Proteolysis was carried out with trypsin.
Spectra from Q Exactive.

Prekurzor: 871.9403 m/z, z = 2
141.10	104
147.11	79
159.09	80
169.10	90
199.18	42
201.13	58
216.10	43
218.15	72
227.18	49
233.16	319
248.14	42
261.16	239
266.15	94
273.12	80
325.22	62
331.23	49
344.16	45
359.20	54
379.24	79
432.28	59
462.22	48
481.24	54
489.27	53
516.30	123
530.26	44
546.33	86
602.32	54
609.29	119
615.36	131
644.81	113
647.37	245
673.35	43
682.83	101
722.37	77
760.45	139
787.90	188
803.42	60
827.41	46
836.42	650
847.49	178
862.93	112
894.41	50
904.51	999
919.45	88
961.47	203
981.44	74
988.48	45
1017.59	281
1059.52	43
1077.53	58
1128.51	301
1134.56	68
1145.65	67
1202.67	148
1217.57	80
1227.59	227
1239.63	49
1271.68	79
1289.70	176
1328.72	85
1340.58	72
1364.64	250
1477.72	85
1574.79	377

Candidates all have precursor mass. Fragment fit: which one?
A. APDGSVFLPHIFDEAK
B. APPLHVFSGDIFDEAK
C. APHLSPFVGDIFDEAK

APPLHVFSGDIFDEAK, labeled B. b and y ions matched: 9 for A, 20 for B and 10 for C.

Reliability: 99%
Labelled peaks:
* 836.42 = y15 2+
* 1574.79 = y14
* 233.16 = internal-IF-CO
* 1128.51 = y10
* 1364.64 = y12
* 261.16 = internal-IF
* 1227.59 = y11
* 787.90 = y14 2+
* 615.36 = b6
* 516.30 = b5
* 609.29 = y5
* 862.93 = parent-H2O 2+
* 141.10 = a2
* 682.83 = y12 2+
* 266.15 = b3
* 169.10 = b2
* 1477.72 = y13
* 147.11 = y1
* 379.24 = b4
* 722.37 = y6
* 981.44 = y9
* 218.15 = y2
* 201.13 = y2-NH3
* 894.41 = y8
* 462.22 = y4
* 827.41 = y15-H2O 2+
* 248.14 = b3-H2O